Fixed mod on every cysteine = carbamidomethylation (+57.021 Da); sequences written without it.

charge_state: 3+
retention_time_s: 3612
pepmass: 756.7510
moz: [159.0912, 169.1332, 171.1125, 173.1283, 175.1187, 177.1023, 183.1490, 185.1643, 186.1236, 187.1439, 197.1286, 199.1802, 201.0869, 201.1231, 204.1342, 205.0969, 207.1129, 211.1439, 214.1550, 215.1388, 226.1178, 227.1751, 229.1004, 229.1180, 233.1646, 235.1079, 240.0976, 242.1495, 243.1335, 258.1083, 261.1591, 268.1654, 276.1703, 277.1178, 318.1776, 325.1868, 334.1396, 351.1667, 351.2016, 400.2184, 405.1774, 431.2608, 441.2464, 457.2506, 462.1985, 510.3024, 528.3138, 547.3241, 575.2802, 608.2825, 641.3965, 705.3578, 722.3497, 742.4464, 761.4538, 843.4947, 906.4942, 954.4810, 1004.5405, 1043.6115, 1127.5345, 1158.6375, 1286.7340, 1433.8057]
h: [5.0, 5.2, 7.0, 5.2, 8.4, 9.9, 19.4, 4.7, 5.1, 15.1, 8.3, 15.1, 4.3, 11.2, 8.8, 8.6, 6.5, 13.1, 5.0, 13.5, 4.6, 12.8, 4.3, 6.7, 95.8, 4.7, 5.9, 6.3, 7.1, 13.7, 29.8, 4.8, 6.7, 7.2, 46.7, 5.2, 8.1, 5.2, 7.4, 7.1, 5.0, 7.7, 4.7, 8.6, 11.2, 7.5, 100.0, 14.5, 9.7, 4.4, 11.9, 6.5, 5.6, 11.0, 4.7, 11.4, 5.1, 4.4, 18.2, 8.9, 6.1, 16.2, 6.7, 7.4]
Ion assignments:
m/z 204.1342: y2 +GK
m/z 431.2608: y5 +IGG
m/z 528.3138: y6 +P
m/z 641.3965: y7 +L
m/z 742.4464: y8 +T
m/z 843.4947: y9 +T
m/z 1043.6115: y11 +SL
m/z 1158.6375: y12 +N[+0.9840]
m/z 1286.7340: y13 +K
m/z 1433.8057: y14 +F
m/z 261.1591: b2 +FL
m/z 318.1776: b3 +G
m/z 722.3497: b6 +FEQ
m/z 1004.5405: b18++
m/z 186.1236: y2-H2O
m/z 233.1646: a2
m/z 171.1125: int(LG)
m/z 173.1283: int(SL-CO)
m/z 177.1023: int(GF-CO)
m/z 183.1490: int(LP-CO)
m/z 187.1439: int(LT-CO)
m/z 197.1286: int(LT-H2O)
m/z 201.1231: int(SL)
m/z 205.0969: int(GF)
m/z 211.1439: int(LP)
m/z 214.1550: int(QI-CO)
m/z 215.1388: int(LT)
m/z 240.0976: int(EQ-H2O)
m/z 242.1495: int(QI)
m/z 258.1083: int(EQ)
m/z 268.1654: int(PIG)
m/z 276.1703: int(FK)
m/z 277.1178: int(FE)
m/z 325.1868: int(PIGG)
m/z 334.1396: int(GFE)
m/z 405.1774: int(FEQ)
m/z 462.1985: int(GFEQ)
Putative peptide: FLGFEQIFKN[+0.9840]SLTTLPIGGGK, 99%
PTMs: deamidation on N10
Formula: C107H166N24O30
Theoretical neutral mass: 2267.2202 Da
Bond coverage: 14 of 20
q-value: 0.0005
Protein match: Glutamate dehydrogenase (gdh, C7G5J4)
Organism: Roseburia intestinalis

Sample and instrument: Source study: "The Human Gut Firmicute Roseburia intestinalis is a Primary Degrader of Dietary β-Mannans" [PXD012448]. Organism(s): Roseburia intestinalis L1-82. Conditions of this sample: strain: L1-82; genome: PRJNA30005; medium: YCFA with 0.5% glucose; time: mid-exponential phase. The protease used was trypsin. Fragmentation: HCD; instrument: Q Exactive.